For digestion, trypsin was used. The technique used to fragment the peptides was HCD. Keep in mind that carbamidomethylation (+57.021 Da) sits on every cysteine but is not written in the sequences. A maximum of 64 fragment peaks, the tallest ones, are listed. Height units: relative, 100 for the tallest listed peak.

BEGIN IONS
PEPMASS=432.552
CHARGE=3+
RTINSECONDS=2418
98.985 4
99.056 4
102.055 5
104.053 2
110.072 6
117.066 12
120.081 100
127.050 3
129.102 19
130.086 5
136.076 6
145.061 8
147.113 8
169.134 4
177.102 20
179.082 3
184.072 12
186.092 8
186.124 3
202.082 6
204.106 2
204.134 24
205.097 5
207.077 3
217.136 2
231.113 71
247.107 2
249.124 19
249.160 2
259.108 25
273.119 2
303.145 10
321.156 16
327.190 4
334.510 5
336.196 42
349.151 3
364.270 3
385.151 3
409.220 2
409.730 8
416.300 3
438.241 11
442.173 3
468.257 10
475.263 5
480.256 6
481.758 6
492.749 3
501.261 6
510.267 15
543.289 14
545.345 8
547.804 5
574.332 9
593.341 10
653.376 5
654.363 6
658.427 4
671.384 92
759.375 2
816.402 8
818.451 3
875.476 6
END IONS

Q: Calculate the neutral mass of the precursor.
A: M = (m/z − 1.00728) × 3 = 1294.634 Da.

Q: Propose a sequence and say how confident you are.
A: EFGSGFPVRDGK
Confidence in the match: high

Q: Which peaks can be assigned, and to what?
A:
y1	147.113
y2	204.134
y4	475.263
y5	574.332
y6	671.384
y6^2	336.196
y7	818.451
y7^2	409.730
y8	875.476
y8^2	438.241
y9^2	481.758
y10^2	510.267
y1-H2O	129.102
y1-NH3	130.086
y2-H2O	186.124
y6-H2O	653.376
y6-NH3	654.363
y6-H2O^2	327.190
y10-H2O^2	501.261
b2-H2O	259.108
a1	102.055
a2	249.124
int. GS-CO	117.066
int. GS-H2O	127.050
int. GS	145.061
int. FG-CO	177.102
int. GSG-H2O	184.072
int. GSG	202.082
int. FG	205.097
int. FGSG	349.151
int. PVRD	468.257
immonium F	120.081

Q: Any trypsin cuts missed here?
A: Yes: after R9 (1 in all).

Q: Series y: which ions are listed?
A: y1, y2, y4, y5, y6, y7, y8, y9 and y10.